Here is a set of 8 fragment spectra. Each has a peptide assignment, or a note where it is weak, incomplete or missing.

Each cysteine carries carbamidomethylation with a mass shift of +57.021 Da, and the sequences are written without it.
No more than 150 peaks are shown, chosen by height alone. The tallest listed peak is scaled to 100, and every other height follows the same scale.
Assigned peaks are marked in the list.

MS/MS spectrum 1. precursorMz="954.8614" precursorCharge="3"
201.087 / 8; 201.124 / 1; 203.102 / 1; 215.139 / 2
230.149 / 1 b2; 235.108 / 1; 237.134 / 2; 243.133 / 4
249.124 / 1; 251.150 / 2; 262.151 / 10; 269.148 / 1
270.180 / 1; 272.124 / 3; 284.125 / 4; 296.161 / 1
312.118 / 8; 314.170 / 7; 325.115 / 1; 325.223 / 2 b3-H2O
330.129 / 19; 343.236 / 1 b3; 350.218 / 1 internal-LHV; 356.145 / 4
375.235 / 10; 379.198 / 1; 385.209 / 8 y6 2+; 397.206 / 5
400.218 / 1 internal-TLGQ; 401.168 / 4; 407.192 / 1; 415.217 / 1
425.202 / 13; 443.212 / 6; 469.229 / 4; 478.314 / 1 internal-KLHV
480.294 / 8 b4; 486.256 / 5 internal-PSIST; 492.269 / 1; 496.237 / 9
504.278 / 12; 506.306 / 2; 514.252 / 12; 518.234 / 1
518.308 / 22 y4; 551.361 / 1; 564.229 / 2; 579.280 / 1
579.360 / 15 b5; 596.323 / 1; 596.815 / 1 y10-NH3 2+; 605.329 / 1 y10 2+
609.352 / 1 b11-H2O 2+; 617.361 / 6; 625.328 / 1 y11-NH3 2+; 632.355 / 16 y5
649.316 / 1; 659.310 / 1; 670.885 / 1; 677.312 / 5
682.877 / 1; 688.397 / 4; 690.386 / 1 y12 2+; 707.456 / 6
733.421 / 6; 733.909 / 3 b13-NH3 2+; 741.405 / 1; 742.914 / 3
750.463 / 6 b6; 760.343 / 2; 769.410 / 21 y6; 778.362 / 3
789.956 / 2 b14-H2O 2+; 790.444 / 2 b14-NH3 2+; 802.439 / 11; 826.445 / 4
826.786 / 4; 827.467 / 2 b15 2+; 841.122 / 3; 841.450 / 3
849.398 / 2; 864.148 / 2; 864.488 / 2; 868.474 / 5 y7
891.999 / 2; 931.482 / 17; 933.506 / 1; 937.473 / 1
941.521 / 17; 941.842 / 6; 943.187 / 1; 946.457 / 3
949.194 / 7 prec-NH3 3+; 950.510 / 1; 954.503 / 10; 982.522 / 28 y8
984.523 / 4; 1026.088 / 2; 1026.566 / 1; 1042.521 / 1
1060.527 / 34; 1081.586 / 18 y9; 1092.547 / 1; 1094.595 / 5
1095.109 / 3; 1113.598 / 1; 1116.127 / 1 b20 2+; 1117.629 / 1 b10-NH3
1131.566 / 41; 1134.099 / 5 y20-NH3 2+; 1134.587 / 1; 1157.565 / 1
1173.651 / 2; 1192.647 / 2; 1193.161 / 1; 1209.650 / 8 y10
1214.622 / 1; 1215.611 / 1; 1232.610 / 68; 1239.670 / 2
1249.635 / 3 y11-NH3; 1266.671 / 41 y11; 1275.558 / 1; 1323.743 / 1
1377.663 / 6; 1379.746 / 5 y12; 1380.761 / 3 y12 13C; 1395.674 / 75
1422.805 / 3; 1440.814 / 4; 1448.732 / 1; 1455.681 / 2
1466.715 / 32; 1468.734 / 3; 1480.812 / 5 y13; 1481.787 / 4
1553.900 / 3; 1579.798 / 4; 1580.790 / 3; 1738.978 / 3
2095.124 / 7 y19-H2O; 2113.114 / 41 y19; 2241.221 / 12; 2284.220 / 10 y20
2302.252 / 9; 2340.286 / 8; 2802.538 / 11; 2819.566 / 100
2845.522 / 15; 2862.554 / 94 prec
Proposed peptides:
- TKLHVK(+43.01)PSISTFTLGQVNVHNPFVR [high, 90%]
Modified residues: carbamylation on K6 | Taxon: Nematostella vectensis

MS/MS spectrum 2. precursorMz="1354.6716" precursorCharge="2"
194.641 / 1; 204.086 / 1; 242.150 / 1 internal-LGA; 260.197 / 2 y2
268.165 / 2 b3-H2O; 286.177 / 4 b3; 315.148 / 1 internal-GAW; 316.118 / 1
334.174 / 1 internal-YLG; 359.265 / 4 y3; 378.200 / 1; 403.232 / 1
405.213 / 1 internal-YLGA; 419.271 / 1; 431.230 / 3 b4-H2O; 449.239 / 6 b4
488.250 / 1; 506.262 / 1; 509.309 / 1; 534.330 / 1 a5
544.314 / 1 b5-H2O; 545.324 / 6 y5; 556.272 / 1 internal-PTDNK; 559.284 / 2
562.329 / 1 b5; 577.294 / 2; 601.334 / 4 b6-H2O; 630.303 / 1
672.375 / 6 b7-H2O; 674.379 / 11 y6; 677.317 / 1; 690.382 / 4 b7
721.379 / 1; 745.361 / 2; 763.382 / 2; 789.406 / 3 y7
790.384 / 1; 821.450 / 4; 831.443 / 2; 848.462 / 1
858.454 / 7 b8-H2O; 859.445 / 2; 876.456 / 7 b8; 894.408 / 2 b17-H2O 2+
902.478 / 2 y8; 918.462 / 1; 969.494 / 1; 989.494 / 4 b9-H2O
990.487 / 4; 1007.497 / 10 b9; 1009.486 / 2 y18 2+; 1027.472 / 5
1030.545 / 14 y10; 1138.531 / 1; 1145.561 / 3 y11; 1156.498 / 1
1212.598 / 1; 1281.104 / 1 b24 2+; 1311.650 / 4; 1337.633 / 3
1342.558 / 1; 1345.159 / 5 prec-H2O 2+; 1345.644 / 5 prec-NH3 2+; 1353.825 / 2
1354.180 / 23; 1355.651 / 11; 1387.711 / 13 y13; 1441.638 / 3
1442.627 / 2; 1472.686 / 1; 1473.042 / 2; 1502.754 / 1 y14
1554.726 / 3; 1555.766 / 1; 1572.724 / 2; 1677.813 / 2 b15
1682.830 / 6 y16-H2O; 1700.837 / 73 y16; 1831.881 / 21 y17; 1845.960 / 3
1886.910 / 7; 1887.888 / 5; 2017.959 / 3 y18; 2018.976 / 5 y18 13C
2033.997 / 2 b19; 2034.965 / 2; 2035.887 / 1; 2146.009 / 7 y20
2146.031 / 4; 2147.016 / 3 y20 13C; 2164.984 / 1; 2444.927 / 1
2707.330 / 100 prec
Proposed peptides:
- LATYLGAWMPTDNKDGALDEGEVIK picked at isotope +1 [very high, 99%]
Modified residues: none | Taxon: Nematostella vectensis

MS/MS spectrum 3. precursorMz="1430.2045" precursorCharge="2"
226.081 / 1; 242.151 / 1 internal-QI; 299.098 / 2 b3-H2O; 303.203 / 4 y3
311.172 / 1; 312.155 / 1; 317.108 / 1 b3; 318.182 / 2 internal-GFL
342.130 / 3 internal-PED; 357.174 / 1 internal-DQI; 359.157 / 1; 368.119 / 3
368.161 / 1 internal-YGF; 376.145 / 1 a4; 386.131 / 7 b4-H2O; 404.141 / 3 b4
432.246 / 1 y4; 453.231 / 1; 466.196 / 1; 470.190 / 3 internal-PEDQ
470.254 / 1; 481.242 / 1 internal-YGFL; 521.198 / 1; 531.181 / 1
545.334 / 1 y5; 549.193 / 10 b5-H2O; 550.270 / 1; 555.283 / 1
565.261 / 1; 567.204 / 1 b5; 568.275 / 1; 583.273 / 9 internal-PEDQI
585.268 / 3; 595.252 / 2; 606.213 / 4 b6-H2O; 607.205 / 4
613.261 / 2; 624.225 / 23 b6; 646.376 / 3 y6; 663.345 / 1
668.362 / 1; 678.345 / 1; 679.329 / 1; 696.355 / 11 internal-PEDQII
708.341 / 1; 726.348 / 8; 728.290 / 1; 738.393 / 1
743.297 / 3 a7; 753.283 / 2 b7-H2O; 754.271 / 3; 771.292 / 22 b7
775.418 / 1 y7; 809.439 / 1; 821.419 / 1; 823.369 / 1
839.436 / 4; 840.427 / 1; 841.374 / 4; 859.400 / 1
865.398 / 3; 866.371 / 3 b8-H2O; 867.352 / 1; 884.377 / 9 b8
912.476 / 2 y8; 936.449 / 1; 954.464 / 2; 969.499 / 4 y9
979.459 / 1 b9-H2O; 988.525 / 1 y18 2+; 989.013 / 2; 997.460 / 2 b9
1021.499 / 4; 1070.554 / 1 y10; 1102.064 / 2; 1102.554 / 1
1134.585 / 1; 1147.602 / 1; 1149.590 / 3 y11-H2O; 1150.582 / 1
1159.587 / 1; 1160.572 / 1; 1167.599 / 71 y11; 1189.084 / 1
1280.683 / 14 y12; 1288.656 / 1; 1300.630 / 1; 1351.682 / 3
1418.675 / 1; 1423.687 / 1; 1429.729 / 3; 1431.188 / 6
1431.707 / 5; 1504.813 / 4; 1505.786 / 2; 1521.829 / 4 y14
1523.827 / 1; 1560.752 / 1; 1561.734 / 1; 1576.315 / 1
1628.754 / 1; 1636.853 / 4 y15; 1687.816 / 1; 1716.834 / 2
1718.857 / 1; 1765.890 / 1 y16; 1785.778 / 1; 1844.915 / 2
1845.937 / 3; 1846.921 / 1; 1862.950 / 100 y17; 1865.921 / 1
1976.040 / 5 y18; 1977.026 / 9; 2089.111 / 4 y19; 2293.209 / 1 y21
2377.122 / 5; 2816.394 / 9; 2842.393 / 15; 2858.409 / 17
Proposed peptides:
- (+43.01)-DTGSYGFLLPEDQIIPTGHETLEGVK [moderate, 75%]

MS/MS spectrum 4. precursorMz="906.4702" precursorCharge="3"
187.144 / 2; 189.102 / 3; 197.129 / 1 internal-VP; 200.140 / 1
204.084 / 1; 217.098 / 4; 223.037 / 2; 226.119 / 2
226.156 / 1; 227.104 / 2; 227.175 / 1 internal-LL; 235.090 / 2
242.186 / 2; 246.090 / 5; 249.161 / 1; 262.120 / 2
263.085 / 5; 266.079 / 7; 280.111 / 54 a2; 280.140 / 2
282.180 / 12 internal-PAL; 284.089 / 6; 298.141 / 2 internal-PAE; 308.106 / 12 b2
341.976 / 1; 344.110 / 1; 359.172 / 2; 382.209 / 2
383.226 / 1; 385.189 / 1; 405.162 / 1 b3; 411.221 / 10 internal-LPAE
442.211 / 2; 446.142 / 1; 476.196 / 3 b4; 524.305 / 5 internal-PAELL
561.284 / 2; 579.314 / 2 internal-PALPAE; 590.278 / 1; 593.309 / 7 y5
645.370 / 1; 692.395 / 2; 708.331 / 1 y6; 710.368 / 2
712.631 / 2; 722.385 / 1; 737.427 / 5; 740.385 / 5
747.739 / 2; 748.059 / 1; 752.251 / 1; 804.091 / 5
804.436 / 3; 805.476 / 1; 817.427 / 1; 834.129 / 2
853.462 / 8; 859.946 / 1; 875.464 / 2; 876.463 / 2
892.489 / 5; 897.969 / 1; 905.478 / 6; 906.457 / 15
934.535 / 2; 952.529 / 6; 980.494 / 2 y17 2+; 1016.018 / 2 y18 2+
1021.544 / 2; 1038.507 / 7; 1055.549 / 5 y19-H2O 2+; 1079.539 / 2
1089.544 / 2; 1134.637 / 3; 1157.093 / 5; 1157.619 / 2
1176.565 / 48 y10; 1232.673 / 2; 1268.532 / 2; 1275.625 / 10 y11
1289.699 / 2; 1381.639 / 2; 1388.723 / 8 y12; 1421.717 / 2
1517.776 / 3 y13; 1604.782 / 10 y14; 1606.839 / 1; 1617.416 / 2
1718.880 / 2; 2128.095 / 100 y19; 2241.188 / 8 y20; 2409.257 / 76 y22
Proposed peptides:
- CFPALPAELLSEIVPNKEDMTVSR picked at isotope +1 [high, 90%]
Modified residues: only the fixed ones | Taxon: Nematostella vectensis

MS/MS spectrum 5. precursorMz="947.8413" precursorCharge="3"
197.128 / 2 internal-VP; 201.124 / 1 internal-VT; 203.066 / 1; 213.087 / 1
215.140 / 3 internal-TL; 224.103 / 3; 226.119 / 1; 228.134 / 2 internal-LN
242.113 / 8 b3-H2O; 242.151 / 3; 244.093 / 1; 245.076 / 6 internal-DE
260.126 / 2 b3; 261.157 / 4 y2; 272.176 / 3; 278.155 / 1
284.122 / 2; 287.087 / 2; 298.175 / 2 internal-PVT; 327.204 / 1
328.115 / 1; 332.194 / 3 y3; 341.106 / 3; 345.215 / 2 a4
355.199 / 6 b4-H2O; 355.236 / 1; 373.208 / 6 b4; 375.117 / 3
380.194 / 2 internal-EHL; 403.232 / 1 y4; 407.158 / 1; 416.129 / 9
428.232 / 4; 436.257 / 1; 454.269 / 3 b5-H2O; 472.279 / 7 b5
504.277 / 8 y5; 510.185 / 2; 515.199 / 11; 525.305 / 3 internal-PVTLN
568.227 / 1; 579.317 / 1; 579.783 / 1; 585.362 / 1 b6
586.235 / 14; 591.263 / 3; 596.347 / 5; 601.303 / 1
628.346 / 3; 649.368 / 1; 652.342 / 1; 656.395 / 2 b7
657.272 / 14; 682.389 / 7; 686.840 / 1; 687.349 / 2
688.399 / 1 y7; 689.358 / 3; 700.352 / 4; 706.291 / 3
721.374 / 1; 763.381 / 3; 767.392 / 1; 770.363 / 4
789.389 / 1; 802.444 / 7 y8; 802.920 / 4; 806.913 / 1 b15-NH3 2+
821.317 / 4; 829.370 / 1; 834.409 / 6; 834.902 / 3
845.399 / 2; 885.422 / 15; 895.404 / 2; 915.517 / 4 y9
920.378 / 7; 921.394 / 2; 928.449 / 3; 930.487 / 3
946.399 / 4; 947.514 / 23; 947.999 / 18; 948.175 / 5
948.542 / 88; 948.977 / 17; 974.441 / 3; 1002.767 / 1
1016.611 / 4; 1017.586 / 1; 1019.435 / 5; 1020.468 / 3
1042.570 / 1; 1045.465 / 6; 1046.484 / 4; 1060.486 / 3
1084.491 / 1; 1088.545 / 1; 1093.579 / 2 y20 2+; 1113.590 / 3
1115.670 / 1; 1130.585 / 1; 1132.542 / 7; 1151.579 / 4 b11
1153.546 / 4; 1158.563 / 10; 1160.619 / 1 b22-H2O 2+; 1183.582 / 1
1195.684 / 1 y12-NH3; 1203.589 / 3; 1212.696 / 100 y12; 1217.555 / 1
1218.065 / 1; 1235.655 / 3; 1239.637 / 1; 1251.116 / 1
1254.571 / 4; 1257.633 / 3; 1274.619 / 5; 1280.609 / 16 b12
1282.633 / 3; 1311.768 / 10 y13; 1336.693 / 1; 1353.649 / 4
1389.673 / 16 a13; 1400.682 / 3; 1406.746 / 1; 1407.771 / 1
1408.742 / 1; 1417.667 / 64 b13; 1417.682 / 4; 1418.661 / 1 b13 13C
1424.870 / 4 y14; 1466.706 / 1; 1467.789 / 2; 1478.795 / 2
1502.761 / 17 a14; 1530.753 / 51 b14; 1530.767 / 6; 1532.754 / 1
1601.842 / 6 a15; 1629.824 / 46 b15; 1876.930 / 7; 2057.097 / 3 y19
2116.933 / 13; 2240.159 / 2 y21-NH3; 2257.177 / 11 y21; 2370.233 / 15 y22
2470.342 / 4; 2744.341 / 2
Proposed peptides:
- ASTLVIAEHNDEHLVPVTLNAITAANK [very high, 99%]
Modified residues: none | Taxon: Nematostella vectensis

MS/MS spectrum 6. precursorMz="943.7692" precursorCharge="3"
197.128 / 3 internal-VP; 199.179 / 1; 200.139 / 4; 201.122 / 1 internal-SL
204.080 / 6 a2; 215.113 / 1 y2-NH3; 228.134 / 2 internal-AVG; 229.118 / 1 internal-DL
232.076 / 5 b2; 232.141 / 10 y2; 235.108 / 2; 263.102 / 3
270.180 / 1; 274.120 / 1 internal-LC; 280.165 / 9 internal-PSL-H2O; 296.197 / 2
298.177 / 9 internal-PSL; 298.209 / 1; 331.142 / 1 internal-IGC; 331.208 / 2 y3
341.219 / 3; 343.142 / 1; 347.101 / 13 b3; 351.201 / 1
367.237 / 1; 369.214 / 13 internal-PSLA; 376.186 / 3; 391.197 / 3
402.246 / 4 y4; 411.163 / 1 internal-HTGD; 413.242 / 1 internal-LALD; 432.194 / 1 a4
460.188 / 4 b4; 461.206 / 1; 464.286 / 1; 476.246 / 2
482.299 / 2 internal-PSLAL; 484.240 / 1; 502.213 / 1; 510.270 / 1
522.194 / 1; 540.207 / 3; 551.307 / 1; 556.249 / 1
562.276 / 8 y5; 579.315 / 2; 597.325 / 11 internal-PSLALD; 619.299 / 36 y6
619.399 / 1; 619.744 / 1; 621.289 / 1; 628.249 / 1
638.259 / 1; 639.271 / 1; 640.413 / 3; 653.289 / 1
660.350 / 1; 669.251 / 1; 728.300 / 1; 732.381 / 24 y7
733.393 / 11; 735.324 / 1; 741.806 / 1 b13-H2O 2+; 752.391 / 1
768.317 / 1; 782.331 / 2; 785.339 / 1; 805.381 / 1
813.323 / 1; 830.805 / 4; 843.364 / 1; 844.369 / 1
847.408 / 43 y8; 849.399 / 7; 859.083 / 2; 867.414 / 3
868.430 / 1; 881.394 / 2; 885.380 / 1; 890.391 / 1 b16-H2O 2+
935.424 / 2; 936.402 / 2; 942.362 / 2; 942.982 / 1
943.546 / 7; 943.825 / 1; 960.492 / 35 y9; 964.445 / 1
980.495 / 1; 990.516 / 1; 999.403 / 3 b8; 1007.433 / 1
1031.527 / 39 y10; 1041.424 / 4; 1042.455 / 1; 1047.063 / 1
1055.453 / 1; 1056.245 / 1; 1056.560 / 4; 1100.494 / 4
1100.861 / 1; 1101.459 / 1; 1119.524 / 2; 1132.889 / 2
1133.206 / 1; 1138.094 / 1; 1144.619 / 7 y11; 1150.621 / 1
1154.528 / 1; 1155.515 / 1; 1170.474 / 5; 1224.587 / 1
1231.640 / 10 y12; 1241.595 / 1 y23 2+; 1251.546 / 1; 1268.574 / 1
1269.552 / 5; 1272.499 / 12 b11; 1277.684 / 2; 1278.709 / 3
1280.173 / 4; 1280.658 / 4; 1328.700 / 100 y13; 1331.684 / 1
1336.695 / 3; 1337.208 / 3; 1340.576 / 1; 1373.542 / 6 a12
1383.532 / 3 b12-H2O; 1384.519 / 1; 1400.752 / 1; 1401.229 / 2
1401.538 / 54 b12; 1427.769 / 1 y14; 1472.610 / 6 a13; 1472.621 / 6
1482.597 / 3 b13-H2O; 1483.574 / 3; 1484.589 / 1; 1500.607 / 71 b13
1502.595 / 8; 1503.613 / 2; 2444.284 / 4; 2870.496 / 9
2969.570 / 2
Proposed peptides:
- CADLCIEHTGDEVPSLALDIGCAVGR picked at isotope +1 [very high, 99%]
Modified residues: only the fixed ones | Taxon: Nematostella vectensis

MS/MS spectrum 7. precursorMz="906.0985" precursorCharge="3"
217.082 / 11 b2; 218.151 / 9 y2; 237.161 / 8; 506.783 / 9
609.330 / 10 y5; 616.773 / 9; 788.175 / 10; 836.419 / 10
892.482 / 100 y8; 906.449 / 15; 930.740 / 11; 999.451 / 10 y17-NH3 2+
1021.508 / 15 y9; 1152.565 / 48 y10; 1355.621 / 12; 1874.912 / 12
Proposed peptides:
- SELSGNLEECLLAM(+15.99)MEPSVLYDAK picked at isotope +1 [high, 85%]
Modified residues: oxidation on M14 | Taxon: Nematostella vectensis

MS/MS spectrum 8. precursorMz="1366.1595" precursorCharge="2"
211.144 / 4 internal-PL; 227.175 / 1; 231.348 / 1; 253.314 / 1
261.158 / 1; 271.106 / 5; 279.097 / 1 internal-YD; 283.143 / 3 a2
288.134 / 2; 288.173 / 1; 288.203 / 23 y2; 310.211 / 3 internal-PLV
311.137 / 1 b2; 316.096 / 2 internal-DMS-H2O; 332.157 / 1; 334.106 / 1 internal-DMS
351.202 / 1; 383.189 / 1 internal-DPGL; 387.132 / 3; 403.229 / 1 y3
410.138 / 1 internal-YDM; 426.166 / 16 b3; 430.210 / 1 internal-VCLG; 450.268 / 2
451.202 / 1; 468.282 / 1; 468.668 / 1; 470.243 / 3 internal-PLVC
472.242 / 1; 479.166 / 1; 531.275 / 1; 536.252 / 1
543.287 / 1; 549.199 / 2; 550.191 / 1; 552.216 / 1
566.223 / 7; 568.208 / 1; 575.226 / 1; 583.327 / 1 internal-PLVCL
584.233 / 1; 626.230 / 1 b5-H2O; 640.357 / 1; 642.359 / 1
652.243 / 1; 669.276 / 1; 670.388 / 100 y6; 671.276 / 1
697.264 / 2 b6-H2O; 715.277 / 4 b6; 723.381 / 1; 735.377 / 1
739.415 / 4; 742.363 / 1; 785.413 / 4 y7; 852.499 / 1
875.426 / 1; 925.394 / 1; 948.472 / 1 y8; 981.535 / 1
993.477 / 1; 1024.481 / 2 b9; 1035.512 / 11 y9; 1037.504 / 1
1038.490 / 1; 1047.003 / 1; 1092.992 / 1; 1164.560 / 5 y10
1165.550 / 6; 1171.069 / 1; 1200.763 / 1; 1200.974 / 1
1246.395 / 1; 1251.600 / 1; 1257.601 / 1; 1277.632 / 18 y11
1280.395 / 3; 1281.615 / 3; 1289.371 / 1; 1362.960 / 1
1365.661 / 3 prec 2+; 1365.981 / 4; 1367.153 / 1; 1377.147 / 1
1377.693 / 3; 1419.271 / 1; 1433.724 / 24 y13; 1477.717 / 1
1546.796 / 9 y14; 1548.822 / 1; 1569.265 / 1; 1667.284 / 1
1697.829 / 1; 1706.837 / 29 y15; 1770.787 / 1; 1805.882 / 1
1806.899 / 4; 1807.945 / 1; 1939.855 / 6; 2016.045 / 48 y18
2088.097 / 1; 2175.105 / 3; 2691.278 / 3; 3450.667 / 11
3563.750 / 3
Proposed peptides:
- FYDMSAPLVCLGVLESYDPGLDLR picked at isotope +1 [very high, 99%]
Modified residues: only the fixed ones | Taxon: Nematostella vectensis

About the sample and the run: Source organism: Nematostella vectensis. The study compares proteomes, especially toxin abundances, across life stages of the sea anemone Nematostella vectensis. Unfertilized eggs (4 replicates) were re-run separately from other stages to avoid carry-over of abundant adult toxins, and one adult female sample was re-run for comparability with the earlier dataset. Eggs dejellied with cysteine; lysis in 8 M urea/ammonium bicarbonate, DTT/iodoacetamide, trypsin digestion, C18 StageTip desalting; nanoUHPLC 180-min gradient on 50 cm PepMap C18, Q Exactive Plus, data-dependent top-15 HCD. Digested with trypsin. Multiply charged fragments may be listed at their singly charged m/z, since the data were charge-deconvoluted.